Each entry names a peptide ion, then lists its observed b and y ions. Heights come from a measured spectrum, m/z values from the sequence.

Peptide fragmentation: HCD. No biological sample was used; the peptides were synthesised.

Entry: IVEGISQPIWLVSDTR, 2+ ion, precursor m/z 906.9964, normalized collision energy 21
1086.594 / 100 = y9
1301.685 / 62 = y11
727.398 / 31 = b7
800.920 / 31 = y14++
512.308 / 23 = b5
478.226 / 22 = y4
1214.653 / 19 = y10
399.224 / 17 = b4
876.457 / 15 = y7
690.378 / 13 = y6
1471.790 / 12 = y13
577.294 / 11 = y5
599.340 / 9 = b6
213.160 / 8 = b2
1335.767 / 7 = b12
342.202 / 6 = b3
1236.699 / 6 = b11
1600.833 / 6 = y14
276.167 / 5 = y2
736.399 / 5 = y13++
937.535 / 5 = b9
1123.615 / 5 = b10
1414.769 / 5 = y12
850.454 / 4 = y15++
391.194 / 3 = y3
707.888 / 2 = y12++
824.451 / 2 = b8
989.541 / 2 = y8

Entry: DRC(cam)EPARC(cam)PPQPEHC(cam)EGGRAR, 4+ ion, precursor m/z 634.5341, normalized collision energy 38
584.767 / 100 = y10++
797.348 / 82 = b13++
471.720 / 78 = y8++
523.219 / 78 = b8++
684.301 / 78 = b11++
658.976 / 75 = y17+++
745.849 / 62 = y13++
175.119 / 59 = y1
561.209 / 55 = b4
443.203 / 52 = b7++
697.323 / 49 = y12++
258.654 / 44 = y5++
755.334 / 39 = y19+++
497.569 / 26 = y13+++
645.343 / 26 = y6
805.373 / 26 = y7
825.865 / 22 = y14++
323.175 / 15 = y6++
403.190 / 15 = y7++
516.300 / 14 = y5
577.588 / 14 = b14+++
865.878 / 14 = b14++
701.990 / 13 = y18+++
729.298 / 11 = b6
272.135 / 10 = b2
246.156 / 8 = y2
390.181 / 8 = y10+++
465.218 / 7 = y12+++

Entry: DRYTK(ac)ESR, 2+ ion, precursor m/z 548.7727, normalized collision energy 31
491.259 / 100 = y7++
262.151 / 51 = y2
835.394 / 36 = b6
825.410 / 22 = y6
175.119 / 10 = y1
662.347 / 10 = y5
561.299 / 6 = y4
922.427 / 6 = b7
272.135 / 5 = b2
706.352 / 5 = b5
391.194 / 4 = y3
413.209 / 4 = y6++
536.246 / 3 = b4

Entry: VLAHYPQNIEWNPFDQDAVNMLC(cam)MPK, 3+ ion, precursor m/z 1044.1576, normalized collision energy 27
833.375 / 100 = y14++
1465.722 / 72 = b12
1165.600 / 61 = b10
893.404 / 53 = y7
1036.557 / 50 = b9
244.166 / 48 = y2
535.237 / 37 = y4
584.319 / 37 = b5
1063.510 / 36 = y9
1665.743 / 35 = y14
1178.537 / 32 = y10
375.206 / 27 = y3
992.473 / 27 = y8
1421.622 / 25 = y12
1351.679 / 24 = b11
733.365 / 23 = b12++
648.321 / 22 = y5
923.473 / 18 = b8
890.397 / 17 = y15++
676.343 / 13 = b11++
809.430 / 12 = b7
583.304 / 11 = b10++
462.240 / 10 = b8++
213.160 / 9 = b2
518.782 / 9 = b9++
781.891 / 8 = b13++
421.256 / 6 = b4
855.425 / 6 = b14++
912.939 / 6 = b15++

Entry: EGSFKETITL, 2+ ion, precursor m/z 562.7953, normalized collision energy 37
233.150 / 100 = y2
132.102 / 54 = y1
779.357 / 25 = b7
678.309 / 11 = b6
892.441 / 9 = b8
549.267 / 8 = b5
274.103 / 7 = b3
187.071 / 5 = b2
421.172 / 3 = b4
704.419 / 3 = y6
993.489 / 2 = b9

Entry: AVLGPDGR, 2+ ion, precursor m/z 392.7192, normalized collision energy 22
614.326 / 100 = y6
501.242 / 71 = y5
171.113 / 50 = b2
307.666 / 45 = y6++
444.220 / 24 = y4
222.614 / 18 = y4++
232.140 / 8 = y2
284.197 / 8 = b3
341.218 / 4 = b4
357.201 / 3 = y7++
251.124 / 2 = y5++

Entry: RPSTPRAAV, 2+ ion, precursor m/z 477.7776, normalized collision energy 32
798.447 / 100 = y8
348.201 / 29 = b6++
419.238 / 20 = b8++
399.727 / 19 = y8++
442.241 / 19 = b4
118.086 / 15 = y1
701.394 / 14 = y7
513.314 / 13 = y5
189.123 / 10 = y2
614.362 / 7 = y6
254.161 / 6 = b2